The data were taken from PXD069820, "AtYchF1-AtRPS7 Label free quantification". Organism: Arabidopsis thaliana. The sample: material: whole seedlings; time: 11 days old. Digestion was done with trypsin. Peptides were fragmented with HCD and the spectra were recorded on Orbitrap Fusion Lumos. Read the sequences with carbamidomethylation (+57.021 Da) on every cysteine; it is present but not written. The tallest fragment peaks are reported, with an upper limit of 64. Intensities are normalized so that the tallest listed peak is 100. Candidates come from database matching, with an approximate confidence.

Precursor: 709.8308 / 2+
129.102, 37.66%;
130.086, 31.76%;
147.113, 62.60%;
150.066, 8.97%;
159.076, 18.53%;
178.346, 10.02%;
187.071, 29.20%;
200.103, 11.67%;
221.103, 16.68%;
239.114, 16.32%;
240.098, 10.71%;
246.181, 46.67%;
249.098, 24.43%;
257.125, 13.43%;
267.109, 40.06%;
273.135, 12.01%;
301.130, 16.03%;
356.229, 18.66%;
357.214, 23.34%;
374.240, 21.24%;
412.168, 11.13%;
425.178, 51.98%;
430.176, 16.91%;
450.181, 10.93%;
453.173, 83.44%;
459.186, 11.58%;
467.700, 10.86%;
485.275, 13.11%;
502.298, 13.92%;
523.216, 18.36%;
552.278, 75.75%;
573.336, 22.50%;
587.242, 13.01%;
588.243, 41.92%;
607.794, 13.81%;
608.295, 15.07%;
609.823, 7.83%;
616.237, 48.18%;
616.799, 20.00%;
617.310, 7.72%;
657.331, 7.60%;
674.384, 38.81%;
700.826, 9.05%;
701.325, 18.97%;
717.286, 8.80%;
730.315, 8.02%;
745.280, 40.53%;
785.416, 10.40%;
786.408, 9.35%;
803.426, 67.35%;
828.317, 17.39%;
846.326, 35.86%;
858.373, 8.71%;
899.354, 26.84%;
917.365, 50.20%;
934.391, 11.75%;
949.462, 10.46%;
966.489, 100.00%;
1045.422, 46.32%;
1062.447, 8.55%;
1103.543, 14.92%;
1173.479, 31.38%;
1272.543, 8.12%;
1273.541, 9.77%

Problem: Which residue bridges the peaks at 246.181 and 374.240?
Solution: Subtraction gives 128.059, which matches the residue mass of glutamine (Q) (128.059).

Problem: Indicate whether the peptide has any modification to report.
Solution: No, none.

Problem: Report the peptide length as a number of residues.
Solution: 12 residues long.

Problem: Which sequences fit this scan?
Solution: {"GEEHYETAQQVK": "99%"}

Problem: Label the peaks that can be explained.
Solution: 966.489: y_8, 453.173: b_4, 552.278: y_9++, 803.426: y_7, 147.113: y_1, 425.178: a_4, 917.365: b_8, 616.237: b_5, 246.181: y_2, 1045.422: b_9, 588.243: a_5, 745.280: b_6, 267.109: EH internal, 674.384: y_6, 129.102: y_1-H2O, 846.326: b_7, 130.086: y_1-NH3, 1173.479: b_10, 187.071: b_2, 899.354: b_8-H2O, 249.098: EH-H2O internal, 357.214: y_3-NH3, 573.336: y_5, 374.240: y_3, 616.799: y_10++, 701.325: precursor-NH3++, 356.229: y_3-H2O, 159.076: a_2, 523.216: b_9++, 828.317: b_7-H2O, 239.114: EH-CO internal, 301.130: HY internal, 608.295: y_10-H2O++ 13C, 1103.543: y_9, 502.298: y_4, 607.794: y_10-H2O++, 257.125: QQ internal, 485.275: y_4-NH3, 587.242: b_10++, 273.135: HY-CO internal, 200.103: AQ internal, 459.186: b_8++, 450.181: b_8-H2O++, 949.462: y_8-NH3, 785.416: y_7-H2O, 1273.541: b_11 13C, 700.826: precursor-H2O++, 717.286: a_6, 1272.543: b_11

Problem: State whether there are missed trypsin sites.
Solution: It has none.